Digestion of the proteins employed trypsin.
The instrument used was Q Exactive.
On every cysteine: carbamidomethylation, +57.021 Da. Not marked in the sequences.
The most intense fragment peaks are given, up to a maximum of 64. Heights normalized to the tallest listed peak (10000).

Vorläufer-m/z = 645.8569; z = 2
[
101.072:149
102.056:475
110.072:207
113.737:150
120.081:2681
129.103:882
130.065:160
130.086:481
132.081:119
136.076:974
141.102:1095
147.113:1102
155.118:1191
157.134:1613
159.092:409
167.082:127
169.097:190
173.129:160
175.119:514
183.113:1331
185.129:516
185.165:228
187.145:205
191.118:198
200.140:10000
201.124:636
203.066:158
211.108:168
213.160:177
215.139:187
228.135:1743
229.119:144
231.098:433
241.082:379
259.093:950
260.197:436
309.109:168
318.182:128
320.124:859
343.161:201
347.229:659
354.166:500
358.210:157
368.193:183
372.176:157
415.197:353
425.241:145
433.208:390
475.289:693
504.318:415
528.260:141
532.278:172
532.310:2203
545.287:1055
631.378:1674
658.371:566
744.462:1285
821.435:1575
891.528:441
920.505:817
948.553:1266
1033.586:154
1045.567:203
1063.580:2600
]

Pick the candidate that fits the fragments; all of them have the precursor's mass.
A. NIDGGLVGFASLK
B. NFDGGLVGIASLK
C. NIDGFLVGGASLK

Option C. The counts of b and y ions that match are 8 for A, 3 for B and 12 for C.

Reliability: 99%
Explained peaks:
120.081 imm(F)
129.103 y1-H2O+
130.086 y1-NH3+
147.113 y1+
173.129 int. SL-CO
183.113 int. SL-H2O
185.165 int. LV-CO
200.140 a2+
201.124 int. SL
211.108 b2-NH3+
213.160 int. LV
228.135 b2+
229.119 int. ID
260.197 y2+
318.182 int. GFL
320.124 int. DGF
343.161 b3+
347.229 y3+
433.208 int. IDGF
475.289 y5+
532.310 y6+
631.378 y7+
744.462 y8+
891.528 y9+
948.553 y10+
1045.567 y11-H2O+
1063.580 y11+